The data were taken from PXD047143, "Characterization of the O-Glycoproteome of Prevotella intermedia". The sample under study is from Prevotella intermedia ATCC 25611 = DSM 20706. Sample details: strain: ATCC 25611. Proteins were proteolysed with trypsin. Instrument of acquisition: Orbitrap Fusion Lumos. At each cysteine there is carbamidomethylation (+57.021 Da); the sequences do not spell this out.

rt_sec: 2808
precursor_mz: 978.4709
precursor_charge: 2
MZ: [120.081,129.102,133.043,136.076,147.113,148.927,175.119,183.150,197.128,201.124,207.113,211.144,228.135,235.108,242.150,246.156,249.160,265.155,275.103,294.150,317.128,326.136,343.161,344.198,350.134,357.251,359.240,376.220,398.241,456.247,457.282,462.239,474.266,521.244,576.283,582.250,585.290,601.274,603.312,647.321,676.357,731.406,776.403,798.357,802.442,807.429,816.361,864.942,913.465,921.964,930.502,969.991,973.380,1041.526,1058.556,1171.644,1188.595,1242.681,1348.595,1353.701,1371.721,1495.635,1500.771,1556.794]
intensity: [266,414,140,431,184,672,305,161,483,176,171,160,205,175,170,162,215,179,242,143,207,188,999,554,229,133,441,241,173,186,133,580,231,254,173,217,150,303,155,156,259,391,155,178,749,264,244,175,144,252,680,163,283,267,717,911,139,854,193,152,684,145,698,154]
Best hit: [Delta:H(2)C(2)]-LGFISCYSNQIANPAM[Oxidation]K
Assignment confidence: strong, 90%
PTMs: an acetaldehyde adduct on the N-terminus and oxidation on M16
Bonds covered: 8 of 16
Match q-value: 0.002
Neutral mass: 1954.927 Da
Peak labels: 120.08: imm. F; 129.10: y1-H2O; 133.04: imm. C(cam); 136.08: imm. Y; 147.11: y1; 197.13: b2; 294.15: y2; 344.20: b3; 398.24: y4-CH4SO; 457.28: b4; 462.24: y4; 576.28: y5; 647.32: y6; 798.36: y14-NH3++